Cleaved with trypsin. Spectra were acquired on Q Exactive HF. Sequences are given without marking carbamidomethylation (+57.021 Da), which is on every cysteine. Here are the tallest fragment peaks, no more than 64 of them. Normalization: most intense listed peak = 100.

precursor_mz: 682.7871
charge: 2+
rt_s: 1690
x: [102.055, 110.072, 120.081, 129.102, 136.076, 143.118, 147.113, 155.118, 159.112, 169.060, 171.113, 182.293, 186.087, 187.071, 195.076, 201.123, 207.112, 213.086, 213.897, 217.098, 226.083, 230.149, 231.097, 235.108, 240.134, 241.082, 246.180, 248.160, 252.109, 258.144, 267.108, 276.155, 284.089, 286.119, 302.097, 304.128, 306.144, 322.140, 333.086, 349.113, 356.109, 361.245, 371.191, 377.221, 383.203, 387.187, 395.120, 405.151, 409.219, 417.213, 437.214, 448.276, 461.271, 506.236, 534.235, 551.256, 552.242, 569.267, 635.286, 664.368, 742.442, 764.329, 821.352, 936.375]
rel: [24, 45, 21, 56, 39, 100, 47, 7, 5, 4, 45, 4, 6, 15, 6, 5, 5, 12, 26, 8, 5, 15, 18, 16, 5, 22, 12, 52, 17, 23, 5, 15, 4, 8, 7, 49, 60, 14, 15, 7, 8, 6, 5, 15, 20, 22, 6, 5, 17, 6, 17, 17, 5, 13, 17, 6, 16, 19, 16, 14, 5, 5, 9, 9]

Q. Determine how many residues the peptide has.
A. Peptide length = 12 residues.

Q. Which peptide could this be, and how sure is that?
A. GLEEDGETEEEK
Match confidence: 99%
Could also be: none

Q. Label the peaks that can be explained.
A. immonium E = 102.055 | y(1)-H2O = 129.102 | a(2) = 143.118 | y(1) = 147.113 | b(2) = 171.113 | y(2)-H2O = 258.144 | y(2) = 276.155 | internal-EDG-H2O = 284.089 | internal-EDG = 302.097 | y(3)-H2O = 387.187 | y(4) = 534.235 | y(5) = 635.286 | y(6) = 764.329 | y(7) = 821.352 | y(8) = 936.375

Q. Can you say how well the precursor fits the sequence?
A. Using the theoretical m/z of 682.7886, one obtains an error of -2.2 ppm.

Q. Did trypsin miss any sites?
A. Missed sites: 0.